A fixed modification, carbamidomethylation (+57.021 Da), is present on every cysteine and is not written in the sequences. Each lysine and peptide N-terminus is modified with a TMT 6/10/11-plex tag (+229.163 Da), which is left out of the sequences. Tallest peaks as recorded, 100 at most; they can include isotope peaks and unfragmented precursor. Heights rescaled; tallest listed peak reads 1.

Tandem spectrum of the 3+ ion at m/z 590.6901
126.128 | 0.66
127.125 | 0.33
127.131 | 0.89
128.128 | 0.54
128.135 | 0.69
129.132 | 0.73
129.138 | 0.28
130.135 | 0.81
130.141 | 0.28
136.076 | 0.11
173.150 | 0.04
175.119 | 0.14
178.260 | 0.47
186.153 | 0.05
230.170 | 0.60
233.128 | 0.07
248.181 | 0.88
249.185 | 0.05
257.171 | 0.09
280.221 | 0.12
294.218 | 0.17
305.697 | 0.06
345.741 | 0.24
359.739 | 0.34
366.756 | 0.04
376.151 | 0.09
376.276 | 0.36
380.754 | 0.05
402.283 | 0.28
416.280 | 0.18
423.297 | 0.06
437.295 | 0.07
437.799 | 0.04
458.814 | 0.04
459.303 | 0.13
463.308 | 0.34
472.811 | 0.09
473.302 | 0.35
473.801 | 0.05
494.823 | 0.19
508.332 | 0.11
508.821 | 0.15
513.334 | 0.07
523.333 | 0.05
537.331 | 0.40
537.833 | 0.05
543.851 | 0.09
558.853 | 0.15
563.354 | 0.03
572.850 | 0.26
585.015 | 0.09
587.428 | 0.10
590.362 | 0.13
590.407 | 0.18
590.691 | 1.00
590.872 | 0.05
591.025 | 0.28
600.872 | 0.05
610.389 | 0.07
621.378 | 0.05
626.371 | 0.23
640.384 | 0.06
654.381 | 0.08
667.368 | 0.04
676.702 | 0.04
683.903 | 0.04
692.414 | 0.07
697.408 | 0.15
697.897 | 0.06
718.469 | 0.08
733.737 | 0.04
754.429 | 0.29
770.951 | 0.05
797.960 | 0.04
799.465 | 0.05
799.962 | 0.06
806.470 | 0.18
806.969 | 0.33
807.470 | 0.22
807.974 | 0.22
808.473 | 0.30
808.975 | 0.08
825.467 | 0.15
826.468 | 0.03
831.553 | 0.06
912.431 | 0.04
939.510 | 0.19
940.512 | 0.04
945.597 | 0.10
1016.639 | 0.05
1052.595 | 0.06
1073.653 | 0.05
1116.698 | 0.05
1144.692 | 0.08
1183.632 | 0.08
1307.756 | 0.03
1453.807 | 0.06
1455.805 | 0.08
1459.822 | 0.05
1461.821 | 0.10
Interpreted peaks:
* 126.128 = reporter
* 127.125 = reporter
* 127.131 = reporter
* 128.128 = reporter
* 128.135 = reporter
* 129.132 = reporter
* 129.138 = reporter
* 130.135 = reporter
* 130.141 = reporter
* 136.076 = imm Y
* 230.170 = whole tag
* 294.218 = b1^2
* 359.739 = b2^2
* 376.276 = y1
* 416.280 = b3^2
* 463.308 = y2
* 473.302 = b4^2
* 473.801 = b4^2 iso1
* 508.821 = b5^2
* 537.331 = b6^2
* 537.833 = b6^2 iso1
* 572.850 = b7^2
* 585.015 = p-NH3^3
* 587.428 = b1
* 590.691 = p^3
* 591.025 = p^3 iso1
* 626.371 = y3
* 654.381 = b8^2
* 697.408 = y4
* 697.897 = b9^2
* 718.469 = b2
* 754.429 = y5
* 825.467 = y6
* 826.468 = y6 iso1
* 831.553 = b3
* 939.510 = y7
* 940.512 = y7 iso1
* 945.597 = b4
* 1016.639 = b5
* 1052.595 = y8
* 1073.653 = b6
* 1116.698 = a7
* 1144.692 = b7
* 1183.632 = y9
* 1307.756 = b8
Candidate sequences:
1. KMINAGAYSK	0.99
PTMs: only the fixed ones
Chemical formula: C71[13C]12H139N16[15N]3O20S
Precursor mass error: +0.4 ppm
Matched intensity: 65%
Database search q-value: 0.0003
From protein: Palmitoyl-protein thioesterase 1 (Ppt1, G3HN89)
Position in protein: 165-174
Taxon: Cricetulus griseus
Stretches of unproven order: none

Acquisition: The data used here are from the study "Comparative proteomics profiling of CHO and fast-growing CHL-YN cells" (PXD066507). The material is from Cricetulus griseus. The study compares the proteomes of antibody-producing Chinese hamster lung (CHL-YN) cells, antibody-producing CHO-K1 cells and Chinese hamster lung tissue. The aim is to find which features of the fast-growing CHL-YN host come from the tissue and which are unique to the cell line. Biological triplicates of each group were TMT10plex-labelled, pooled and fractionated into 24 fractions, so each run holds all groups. Protease for the digest: trypsin. The fragmentation method was HCD, and the measurements were made on Orbitrap Fusion Lumos.